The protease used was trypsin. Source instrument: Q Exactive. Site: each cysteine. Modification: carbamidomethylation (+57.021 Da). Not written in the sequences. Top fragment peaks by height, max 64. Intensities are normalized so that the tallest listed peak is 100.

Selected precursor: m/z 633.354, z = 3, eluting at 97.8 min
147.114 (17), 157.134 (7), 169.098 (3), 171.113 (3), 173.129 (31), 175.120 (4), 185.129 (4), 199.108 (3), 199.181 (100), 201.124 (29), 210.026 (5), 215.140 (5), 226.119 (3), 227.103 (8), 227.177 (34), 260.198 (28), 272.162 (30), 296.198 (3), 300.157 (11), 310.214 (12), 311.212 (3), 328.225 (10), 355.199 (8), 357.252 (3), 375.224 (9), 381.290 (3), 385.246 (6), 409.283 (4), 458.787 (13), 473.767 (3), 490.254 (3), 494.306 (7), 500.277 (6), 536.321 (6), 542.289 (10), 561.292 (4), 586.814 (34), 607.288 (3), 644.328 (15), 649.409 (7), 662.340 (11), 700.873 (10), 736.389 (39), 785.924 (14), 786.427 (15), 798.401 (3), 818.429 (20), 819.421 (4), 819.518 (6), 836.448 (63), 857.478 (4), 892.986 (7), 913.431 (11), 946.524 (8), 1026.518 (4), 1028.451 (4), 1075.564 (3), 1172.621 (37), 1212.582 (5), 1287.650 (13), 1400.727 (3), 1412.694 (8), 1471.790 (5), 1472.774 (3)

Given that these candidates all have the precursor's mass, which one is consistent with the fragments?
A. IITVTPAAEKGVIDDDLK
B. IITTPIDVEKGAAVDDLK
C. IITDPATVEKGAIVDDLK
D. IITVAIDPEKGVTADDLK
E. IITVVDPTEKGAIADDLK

D, peptide IITVAIDPEKGVTADDLK. Matched ions (b and y): 11 for A, 9 for B, 9 for C, 22 for D and 12 for E.

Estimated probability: 99%
Identified fragments: y1 at 147.11; internal-AI-CO at 157.13; internal-VA at 171.11; internal-TV-CO at 173.13; internal-AI at 185.13; internal-PE-CO at 199.11; a2 at 199.18; internal-TV at 201.12; internal-IT at 215.14; internal-PE at 227.10; b2 at 227.18; y2 at 260.20; internal-TVA at 272.16; internal-AID at 300.16; b3-H2O at 310.21; b3 at 328.23; internal-PEK at 355.20; y3 at 375.22; internal-ITVA at 385.25; b4-H2O at 409.28; y9^2+ at 473.77; y4 at 490.25; y5 at 561.29; y11^2+ at 586.81; y12^2+ at 644.33; y6 at 662.34; y13^2+ at 700.87; y14^2+ at 736.39; y15^2+ at 785.92; y15^2+ iso1 at 786.43; y8 at 818.43; y16^2+ at 836.45; y17^2+ at 892.99; y9 at 946.52; y10 at 1075.56; y11 at 1172.62; y12 at 1287.65; y13 at 1400.73